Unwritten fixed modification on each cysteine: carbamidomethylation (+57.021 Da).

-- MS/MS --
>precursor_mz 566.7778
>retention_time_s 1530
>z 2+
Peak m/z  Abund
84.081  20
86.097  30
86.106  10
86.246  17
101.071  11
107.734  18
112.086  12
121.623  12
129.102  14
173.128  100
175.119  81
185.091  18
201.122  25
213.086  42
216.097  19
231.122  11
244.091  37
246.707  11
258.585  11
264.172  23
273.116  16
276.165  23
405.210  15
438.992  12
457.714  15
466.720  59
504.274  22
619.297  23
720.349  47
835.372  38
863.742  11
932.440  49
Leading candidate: SLPDTDVETR (prob. 0.99)
Mods: none | Mass error: +0.2 ppm | Cleavages seen: 8 of 9 | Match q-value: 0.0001 | Order not shown by the fragments: S1-L2
Fragment matches: y1 +R 175.12 | y2 +T 276.17 | y3 +E 405.21 | y4 +V 504.27 | y5 +D 619.30 | y6 +T 720.35 | y7 +D 835.37 | y8 +P 932.44 | y8^2+ 466.72 | b2 +SL 201.12 | y8-H2O^2+ 457.71 | a2 173.13 | internal PD-CO 185.09 | internal PD 213.09 | Imm-L/I 86.10 | Imm-R-NH3 112.09

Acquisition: The sample under study is from Aspergillus brasiliensis CBS 101740. Sample conditions: strain: CBS 101740; material: conidia; treatment: untreated control; dose: 0 J/cm2. For digestion, trypsin was used. Instrument = Q Exactive HF.